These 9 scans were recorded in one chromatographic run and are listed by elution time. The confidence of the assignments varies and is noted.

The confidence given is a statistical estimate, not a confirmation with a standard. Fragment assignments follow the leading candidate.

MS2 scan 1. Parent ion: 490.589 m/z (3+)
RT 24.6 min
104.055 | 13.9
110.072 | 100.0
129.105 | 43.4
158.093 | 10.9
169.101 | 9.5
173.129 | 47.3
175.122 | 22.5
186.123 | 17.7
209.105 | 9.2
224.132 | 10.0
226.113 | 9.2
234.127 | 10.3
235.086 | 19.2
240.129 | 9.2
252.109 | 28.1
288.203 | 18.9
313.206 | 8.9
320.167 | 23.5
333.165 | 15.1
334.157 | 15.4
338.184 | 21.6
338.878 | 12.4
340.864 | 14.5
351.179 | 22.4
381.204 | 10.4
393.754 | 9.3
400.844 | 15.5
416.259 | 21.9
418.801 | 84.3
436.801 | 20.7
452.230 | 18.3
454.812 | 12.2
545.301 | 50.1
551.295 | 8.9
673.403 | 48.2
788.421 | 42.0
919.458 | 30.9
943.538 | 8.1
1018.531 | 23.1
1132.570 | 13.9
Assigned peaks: 175.122 (y1), 288.203 (y2), 416.259 (y3), 545.301 (y4), 673.403 (y5), 788.421 (y6), 919.458 (y7), 1018.531 (y8), 1132.570 (y9), 338.184 (b3), 452.230 (b4), 551.295 (b5), 158.093 (y1-NH3), 320.167 (b3-H2O), 173.129 (a2), 252.109 (internal-HN), 351.179 (internal-HNV), 104.055 (M immonium), 110.072 (H immonium)
Candidate peptides:
1) SLHNVMDKEQLR 99%
Intensity explained: 61% | Protein: ferredoxin--NADP(+) reductase (Cgl2754, Q8NM28) | Location: 62-73

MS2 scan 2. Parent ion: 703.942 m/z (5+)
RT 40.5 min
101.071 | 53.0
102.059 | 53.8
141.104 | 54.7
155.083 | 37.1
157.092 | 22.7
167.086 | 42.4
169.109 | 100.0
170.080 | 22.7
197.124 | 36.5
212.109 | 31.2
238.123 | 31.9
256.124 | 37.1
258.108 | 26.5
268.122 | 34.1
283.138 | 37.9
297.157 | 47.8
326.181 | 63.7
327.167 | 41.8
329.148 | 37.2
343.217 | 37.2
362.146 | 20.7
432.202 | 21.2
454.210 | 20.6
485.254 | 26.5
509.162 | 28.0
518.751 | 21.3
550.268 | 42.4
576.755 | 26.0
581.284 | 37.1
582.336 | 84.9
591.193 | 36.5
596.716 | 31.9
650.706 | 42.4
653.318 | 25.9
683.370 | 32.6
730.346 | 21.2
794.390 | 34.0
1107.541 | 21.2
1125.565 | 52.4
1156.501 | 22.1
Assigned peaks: 582.336 (y6), 683.370 (y7), 1125.565 (y11), 653.318 (b7), 326.181 (y3-NH3), 1107.541 (y11-H2O), 155.083 (b2-H2O), 283.138 (b3-H2O), 297.157 (internal-PAQ), 327.167 (internal-TQP), 329.148 (internal-EQA), 101.071 (Q immonium)
Candidate peptides:
1) ATQPSAPVEQAQEAPAQTSTAPASAPSEETPAAPAR 60%

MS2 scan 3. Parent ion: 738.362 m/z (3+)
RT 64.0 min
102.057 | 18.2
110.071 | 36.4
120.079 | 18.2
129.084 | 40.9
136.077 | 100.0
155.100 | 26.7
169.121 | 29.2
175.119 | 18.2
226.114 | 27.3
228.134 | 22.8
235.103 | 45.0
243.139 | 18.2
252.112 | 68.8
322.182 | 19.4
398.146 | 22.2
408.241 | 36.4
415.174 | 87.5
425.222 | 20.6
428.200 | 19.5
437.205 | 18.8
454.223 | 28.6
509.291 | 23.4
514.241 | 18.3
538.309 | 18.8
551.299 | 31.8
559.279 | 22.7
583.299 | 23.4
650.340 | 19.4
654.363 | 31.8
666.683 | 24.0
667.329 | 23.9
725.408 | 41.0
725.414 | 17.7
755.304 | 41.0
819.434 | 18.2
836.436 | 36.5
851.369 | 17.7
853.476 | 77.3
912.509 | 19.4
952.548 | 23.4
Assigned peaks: 175.119 (y1), 654.363 (y6), 725.408 (y7), 853.476 (y8), 952.548 (y9), 252.112 (b2), 415.174 (b3), 755.304 (b6), 408.241 (y3-NH3), 836.436 (y8-NH3), 398.146 (b3-NH3), 851.369 (b7-NH3), 228.134 (internal-VQ), 102.057 (E immonium), 110.071 (H immonium), 136.077 (Y immonium)
Candidate peptides:
1) NHYPQDIEYTVQAASAHIR 90%
Intensity explained: 54% | Protein: Acyl-CoA synthetases (AMP-forming)/AMP-acid ligases II (Cgl2872, Q8NLR6) | Location: 493-511

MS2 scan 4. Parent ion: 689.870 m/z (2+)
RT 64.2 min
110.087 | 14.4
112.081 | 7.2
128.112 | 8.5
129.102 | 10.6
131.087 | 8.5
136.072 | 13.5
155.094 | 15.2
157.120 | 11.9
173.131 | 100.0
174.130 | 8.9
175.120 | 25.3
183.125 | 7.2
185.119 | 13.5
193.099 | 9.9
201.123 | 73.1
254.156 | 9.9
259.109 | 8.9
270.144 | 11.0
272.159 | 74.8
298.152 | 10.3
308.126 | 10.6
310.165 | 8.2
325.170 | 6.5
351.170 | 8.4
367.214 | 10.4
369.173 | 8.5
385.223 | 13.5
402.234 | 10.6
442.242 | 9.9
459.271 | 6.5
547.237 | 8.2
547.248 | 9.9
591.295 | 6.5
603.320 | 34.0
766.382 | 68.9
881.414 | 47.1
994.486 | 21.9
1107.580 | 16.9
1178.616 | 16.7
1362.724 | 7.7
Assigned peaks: 175.120 (y1), 459.271 (y4), 603.320 (y6), 766.382 (y7), 881.414 (y8), 994.486 (y9), 1107.580 (y10), 1178.616 (y11), 201.123 (b2), 272.159 (b3), 385.223 (y3-NH3), 442.242 (y4-NH3), 173.131 (a2), 308.126 (internal-YGS)
Candidate peptides:
1) TVALLDYGSGNLR 99%
Intensity explained: 67% | Protein: Imidazole glycerol phosphate synthase subunit HisH (hisH, O69043) | Location: 4-16

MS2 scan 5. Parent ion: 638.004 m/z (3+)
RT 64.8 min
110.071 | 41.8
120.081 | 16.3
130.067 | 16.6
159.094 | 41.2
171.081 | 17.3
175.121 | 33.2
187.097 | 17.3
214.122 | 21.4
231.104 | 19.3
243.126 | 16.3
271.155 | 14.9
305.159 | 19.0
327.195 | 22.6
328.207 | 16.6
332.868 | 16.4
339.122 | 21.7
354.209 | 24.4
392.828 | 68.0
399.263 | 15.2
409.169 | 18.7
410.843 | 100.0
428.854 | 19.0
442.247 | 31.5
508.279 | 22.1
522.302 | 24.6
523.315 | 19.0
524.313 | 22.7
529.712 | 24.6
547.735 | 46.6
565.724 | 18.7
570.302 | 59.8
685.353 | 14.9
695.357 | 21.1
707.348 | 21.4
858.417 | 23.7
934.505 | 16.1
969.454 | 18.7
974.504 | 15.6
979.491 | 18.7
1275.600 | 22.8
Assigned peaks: 175.121 (y1), 508.279 (y4), 979.491 (y8), 442.247 (b4), 570.302 (b5), 707.348 (b6), 110.071 (H immonium)
Candidate peptides:
1) RGVEQHLIDEVQAVYR 90%
Intensity explained: 22% | Protein: DNA-directed RNA polymerase subunit beta' (rpoC, Q8NT25) | Location: 1149-1164

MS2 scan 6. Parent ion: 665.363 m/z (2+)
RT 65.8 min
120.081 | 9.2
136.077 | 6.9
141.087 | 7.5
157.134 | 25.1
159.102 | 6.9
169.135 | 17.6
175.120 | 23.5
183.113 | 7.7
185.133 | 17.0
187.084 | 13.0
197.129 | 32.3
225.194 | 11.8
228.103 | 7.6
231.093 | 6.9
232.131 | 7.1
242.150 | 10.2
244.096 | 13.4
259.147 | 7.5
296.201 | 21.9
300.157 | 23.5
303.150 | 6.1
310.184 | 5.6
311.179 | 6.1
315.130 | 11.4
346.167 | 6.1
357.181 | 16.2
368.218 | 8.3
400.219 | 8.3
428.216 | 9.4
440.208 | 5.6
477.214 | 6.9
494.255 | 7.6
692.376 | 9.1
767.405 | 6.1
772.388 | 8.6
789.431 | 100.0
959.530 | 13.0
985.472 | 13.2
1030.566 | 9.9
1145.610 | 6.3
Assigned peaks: 175.120 (y1), 692.376 (y6), 789.431 (y7), 959.530 (y9), 1030.566 (y10), 1145.610 (y11), 300.157 (b3), 428.216 (b5), 346.167 (y3-NH3), 477.214 (y4-NH3), 157.134 (a2), 400.219 (a5), 169.135 (internal-PV-CO), 197.129 (internal-PV), 242.150 (internal-AGI), 244.096 (internal-DAG), 357.181 (internal-LDAG)
Candidate peptides:
1) ALDAGIPVVMSTR 99%
Intensity explained: 61% | Protein: asparaginase (Cgl2143, Q8NNP5) | Location: 260-272

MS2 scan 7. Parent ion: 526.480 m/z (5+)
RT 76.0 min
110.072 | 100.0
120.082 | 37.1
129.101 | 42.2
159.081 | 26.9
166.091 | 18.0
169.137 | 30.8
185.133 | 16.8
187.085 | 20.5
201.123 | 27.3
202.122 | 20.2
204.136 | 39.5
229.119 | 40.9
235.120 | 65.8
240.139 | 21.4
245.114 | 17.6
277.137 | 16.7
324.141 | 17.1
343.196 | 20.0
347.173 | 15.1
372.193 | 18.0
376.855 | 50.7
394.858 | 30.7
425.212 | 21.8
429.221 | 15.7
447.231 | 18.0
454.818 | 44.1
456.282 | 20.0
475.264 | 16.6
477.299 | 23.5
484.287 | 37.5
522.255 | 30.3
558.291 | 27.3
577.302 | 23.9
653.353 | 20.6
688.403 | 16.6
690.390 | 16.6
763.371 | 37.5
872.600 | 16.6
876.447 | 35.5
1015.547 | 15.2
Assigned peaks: 204.136 (y2), 688.403 (y6), 763.371 (b7), 876.447 (b8), 129.101 (y1-H2O), 558.291 (y5-NH3), 343.196 (internal-TLQ), 456.282 (internal-TLQI), 690.390 (internal-PHTLQI), 110.072 (H immonium), 120.082 (F immonium)
Candidate peptides:
1) DAPHTLQIHLFENPVEVLQKDGK 60%

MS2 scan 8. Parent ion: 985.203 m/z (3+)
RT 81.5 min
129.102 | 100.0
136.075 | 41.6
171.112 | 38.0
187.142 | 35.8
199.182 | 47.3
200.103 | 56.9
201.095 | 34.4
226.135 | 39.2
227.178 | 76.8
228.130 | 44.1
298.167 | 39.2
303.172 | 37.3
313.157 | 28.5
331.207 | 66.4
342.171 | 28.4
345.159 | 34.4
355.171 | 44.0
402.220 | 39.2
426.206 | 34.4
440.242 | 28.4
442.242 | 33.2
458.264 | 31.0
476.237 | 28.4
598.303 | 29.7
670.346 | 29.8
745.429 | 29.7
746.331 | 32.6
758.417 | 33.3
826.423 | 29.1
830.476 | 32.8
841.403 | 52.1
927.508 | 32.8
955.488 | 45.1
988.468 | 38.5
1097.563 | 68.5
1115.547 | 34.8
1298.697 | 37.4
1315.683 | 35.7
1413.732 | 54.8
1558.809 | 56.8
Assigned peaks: 830.476 (y8), 227.178 (b2), 1298.697 (b11), 1413.732 (b12), 129.102 (y1-H2O), 199.182 (a2)
Candidate peptides:
1) ILAQFPERLTEDQKVGNALAELGELAK 60%

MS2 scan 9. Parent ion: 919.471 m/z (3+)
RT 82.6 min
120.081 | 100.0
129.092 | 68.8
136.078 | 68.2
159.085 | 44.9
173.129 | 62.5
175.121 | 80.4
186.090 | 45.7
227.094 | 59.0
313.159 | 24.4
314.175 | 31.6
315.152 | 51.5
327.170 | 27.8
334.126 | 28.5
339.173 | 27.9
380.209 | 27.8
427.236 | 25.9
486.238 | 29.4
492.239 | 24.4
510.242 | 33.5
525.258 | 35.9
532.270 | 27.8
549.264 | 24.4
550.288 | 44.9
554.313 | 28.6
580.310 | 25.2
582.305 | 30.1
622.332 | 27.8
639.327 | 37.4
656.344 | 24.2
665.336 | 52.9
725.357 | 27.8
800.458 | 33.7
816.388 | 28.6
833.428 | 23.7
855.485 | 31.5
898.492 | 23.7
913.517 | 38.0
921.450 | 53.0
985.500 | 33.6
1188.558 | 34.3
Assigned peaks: 175.121 (y1), 550.288 (y4), 816.388 (y6), 1188.558 (y10), 186.090 (b2), 921.450 (b18^2), 120.081 (F immonium)
Candidate peptides:
1) GQIALSAANIDKSWIGTDVHELFDR 60%

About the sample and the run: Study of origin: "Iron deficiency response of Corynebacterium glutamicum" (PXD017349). The sample is from Corynebacterium glutamicum ATCC 13032. The study examines how the soil bacterium Corynebacterium glutamicum adjusts its proteome to iron limitation during growth in glucose minimal medium. Wild-type cells were grown with regular (36 µM) or low (1 µM) iron in biological triplicates, with technical replicates, and harvested in late exponential phase. They were analysed by shotgun nanoLC-MS/MS and SWATH-MS quantification. Sample details: strain: ATCC 13032; genotype: wild type; material: cells; medium: glucose minimal medium; time: late exponential phase; treatment: regular iron; dose: 36 µM iron. Enzymatic digestion was performed using trypsin. Tandem mass spectra were obtained on TripleTOF 6600.